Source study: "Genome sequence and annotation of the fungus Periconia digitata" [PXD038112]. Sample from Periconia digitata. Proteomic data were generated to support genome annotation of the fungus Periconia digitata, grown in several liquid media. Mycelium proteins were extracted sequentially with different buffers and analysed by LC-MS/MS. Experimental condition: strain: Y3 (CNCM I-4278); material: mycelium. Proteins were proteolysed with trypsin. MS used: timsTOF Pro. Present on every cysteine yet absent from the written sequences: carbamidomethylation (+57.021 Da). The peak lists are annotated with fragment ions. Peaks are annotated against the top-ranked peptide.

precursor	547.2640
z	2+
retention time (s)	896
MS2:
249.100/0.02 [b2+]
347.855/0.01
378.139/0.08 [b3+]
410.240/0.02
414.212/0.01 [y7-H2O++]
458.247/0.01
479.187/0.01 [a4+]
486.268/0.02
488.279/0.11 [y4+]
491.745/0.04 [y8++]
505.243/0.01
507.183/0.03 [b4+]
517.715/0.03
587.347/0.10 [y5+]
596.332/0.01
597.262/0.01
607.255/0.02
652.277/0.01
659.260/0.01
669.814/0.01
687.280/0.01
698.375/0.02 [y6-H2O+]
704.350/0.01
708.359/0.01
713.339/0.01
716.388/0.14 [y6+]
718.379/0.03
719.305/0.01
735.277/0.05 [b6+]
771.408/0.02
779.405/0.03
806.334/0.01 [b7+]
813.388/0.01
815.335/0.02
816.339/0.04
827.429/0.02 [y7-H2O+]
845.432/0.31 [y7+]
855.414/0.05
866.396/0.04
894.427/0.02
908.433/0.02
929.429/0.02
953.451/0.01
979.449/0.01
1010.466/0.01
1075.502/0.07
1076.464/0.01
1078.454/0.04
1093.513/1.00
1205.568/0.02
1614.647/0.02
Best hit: (-17.03)-QHEEVEALR
Confidence in the match: almost certain
Modified residues: cyclisation to pyroglutamate on the N-terminus
Elemental formula: C46H72N14O17
Matched intensity: 36%
Cleavages seen: 7 of 8
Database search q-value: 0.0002
Protein match: Breast carcinoma amplified sequence 2 (PDIGIT_LOCUS15730, A0A9W4UWK5)
Residues: 165-173
Taxon: Periconia digitata